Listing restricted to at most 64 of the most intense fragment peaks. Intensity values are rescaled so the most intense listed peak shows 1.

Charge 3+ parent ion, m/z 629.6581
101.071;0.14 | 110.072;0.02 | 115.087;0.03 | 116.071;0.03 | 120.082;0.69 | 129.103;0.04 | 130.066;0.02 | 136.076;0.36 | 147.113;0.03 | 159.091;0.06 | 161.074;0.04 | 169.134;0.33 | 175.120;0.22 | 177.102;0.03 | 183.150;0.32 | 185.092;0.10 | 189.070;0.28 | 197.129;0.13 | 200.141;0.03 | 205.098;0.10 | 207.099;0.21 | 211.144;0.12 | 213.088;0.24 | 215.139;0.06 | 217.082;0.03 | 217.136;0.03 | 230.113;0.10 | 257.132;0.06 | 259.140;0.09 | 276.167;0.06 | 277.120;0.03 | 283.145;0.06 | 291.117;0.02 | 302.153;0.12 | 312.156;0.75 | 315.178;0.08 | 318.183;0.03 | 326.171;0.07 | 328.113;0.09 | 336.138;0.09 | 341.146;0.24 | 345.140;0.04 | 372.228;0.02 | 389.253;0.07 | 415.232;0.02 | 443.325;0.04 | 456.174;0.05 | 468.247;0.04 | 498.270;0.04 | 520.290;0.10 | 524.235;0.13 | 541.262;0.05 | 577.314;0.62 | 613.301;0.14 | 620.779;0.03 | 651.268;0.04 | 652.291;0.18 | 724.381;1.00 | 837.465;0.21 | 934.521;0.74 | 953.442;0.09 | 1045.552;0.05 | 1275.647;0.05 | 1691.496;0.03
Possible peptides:
1) MGLPVDPDQPLFGMITR 0.99
Chemical formula: C84H135N21O24S2 | Theoretical neutral mass: 1885.9430 Da | Share of listed intensity explained: 83% | Bond coverage: 12 of 16 | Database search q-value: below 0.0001 | Precursor neutral mass: 1885.952 Da | Stretches of unproven order: M1-G2, P4-V5, P7-Q9
Explained peaks: imm(Q) at 101.071, imm(F) at 120.082, a2 at 161.074, int. PV-CO at 169.134, y1 at 175.120, int. FG-CO at 177.102, int. LP-CO at 183.150, int. DP-CO at 185.092, b2 at 189.070, int. PV at 197.129, int. FG at 205.098, int. LP at 211.144, int. DP at 213.088, int. IT at 215.139, y2-NH3 at 259.140, y2 at 276.167, b3 at 302.153, int. PVD at 312.156, int. LFG at 318.183, int. DPD at 328.113, int. FGM at 336.138, int. PDQ at 341.146, y3-NH3 at 372.228, y3 at 389.253, int. PLFG at 415.232, int. DPDQ at 456.174, b5 at 498.270, y4 at 520.290, int. PVDPD at 524.235, y5 at 577.314, b6 at 613.301, int. PVDPDQ at 652.291, y6 at 724.381, y7 at 837.465, y8 at 934.521, b9 at 953.442, y9-NH3 at 1045.552

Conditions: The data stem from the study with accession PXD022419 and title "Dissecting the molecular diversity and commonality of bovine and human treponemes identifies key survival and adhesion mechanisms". The sample: material: cell pellet. Cleaved with trypsin. Tandem mass spectra were obtained on Q Exactive.